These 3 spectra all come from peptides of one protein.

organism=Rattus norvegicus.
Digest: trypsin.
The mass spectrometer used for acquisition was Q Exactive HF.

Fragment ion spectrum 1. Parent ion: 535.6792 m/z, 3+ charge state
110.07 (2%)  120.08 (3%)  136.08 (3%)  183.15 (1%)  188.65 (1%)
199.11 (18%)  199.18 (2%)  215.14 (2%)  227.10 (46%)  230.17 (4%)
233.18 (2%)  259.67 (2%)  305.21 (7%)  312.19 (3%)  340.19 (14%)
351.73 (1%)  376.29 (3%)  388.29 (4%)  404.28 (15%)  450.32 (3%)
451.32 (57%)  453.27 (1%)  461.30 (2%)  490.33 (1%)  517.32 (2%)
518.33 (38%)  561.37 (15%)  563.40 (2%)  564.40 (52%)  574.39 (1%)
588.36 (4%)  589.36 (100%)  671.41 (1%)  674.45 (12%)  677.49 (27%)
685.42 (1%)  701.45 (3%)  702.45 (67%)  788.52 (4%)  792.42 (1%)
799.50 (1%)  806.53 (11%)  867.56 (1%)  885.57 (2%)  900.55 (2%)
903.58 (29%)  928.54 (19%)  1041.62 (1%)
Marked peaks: 451.32 is y1 +K(tmtpro), 564.40 is y2 +L, 677.49 is y3 +I, 806.53 is y4 +E, 903.58 is y5 +P, 404.28 is b1 +(tmtpro)-V, 518.33 is b2 +N, 589.36 is b3 +A, 702.45 is b4 +L, 799.50 is b5 +P, 928.54 is b6 +E, 1041.62 is b7 +I, 788.52 is y4-H2O, 885.57 is y5-H2O, 685.42 is b4-NH3, 376.29 is a1, 490.33 is a2, 561.37 is a3, 674.45 is a4, 900.55 is a6, 199.11 is internal PE-CO, 227.10 is internal PE, 340.19 is internal LPE, 453.27 is internal LPEI, 305.21 is whole tag
Possible sequences:
1. (tmtpro)-VNALPEILK(tmtpro) | almost certain

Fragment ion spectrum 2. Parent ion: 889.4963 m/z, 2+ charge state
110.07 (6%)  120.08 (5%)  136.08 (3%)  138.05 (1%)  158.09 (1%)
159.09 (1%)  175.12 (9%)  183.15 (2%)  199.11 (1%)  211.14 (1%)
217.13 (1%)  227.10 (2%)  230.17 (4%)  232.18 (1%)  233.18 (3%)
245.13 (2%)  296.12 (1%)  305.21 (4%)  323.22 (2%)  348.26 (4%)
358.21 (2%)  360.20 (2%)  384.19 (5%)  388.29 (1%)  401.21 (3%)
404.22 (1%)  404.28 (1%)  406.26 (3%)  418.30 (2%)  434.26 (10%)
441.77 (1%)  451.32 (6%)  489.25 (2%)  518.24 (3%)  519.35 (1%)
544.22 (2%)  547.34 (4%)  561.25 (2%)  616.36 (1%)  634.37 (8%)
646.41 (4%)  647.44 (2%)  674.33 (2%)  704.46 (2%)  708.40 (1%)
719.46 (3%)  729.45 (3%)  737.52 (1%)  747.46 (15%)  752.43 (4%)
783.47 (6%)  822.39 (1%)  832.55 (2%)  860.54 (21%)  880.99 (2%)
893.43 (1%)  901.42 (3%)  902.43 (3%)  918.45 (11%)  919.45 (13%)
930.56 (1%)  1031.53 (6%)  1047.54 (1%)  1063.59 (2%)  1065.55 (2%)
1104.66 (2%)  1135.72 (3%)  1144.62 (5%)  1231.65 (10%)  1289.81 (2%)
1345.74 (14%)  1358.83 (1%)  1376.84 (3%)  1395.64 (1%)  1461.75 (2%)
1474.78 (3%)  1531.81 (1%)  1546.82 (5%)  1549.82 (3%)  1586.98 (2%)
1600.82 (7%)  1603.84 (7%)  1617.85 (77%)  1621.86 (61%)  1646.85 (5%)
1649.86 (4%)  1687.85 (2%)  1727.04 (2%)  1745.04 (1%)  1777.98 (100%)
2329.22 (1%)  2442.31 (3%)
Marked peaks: 175.12 is y1 +R, 401.21 is y3 +PE, 561.25 is y4 +C(cam), 674.33 is y5 +L, 918.45 is y7 +PF, 1031.53 is y8 +I, 1144.62 is y9 +L, 1231.65 is y10 +S, 434.26 is b1 +(tmtpro)-E, 547.34 is b2 +L, 634.37 is b3 +S, 747.46 is b4 +L, 860.54 is b5 +I, 1104.66 is b7 +PF, 158.09 is y1-NH3, 384.19 is y3-NH3, 544.22 is y4-NH3, 901.42 is y7-NH3, 616.36 is b3-H2O, 729.45 is b4-H2O, 406.26 is a1, 519.35 is a2, 719.46 is a4, 832.55 is a5, 1777.98 is prec, 358.21 is internal IPF, 518.24 is internal PFLC(cam), 120.08 is immonium F, 305.21 is whole tag, 902.43 is y7-NH3 isotope, 919.45 is y7 isotope
Possible sequences:
1. (tmtpro)-ELSLIPFLC(cam)PER | almost certain

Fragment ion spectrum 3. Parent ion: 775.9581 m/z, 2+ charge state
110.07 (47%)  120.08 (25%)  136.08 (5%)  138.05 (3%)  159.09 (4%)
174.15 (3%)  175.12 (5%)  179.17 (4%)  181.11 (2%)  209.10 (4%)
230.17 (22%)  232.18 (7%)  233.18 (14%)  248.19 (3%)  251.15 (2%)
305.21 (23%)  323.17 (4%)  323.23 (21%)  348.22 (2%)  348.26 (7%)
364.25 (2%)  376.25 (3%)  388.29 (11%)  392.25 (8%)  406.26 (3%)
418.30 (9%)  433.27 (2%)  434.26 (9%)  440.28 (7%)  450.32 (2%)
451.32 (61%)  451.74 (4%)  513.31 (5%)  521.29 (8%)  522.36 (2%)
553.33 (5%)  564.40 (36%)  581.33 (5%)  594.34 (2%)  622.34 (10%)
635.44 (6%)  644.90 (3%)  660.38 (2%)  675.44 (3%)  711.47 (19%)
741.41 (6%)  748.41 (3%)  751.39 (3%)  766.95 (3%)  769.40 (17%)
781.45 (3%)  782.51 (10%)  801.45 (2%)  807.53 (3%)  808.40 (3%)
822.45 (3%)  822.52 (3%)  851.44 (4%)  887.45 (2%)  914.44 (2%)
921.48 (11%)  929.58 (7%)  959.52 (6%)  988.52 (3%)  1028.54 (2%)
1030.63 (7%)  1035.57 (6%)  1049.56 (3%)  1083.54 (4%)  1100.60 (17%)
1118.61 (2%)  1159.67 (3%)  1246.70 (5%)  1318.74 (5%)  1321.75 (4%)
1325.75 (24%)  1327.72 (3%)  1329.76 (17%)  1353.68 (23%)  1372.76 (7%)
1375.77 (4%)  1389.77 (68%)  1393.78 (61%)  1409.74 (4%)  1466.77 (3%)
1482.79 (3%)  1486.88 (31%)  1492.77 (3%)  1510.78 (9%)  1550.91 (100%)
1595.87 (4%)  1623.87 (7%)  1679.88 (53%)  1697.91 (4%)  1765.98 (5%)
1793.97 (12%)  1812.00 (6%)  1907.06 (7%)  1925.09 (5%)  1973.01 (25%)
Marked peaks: 451.32 is y1 +K(tmtpro), 564.40 is y2 +L, 711.47 is y3 +F, 782.51 is y4 +A, 929.58 is y5 +F, 1030.63 is y6 +T, 1159.67 is y7 +E, 392.25 is b1 +(tmtpro)-S, 521.29 is b2 +E, 622.34 is b3 +T, 769.40 is b4 +F, 1100.60 is b7 +AFL, 751.39 is b4-H2O, 364.25 is a1, 594.34 is a3, 741.41 is a4, 766.95 is prec-H2O++, 1550.91 is prec, 120.08 is immonium F, 305.21 is whole tag
Possible sequences:
1. (tmtpro)-SETFAFLK(tmtpro) | almost certain

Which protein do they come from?
Sacsin (Sacs, D4A1D3).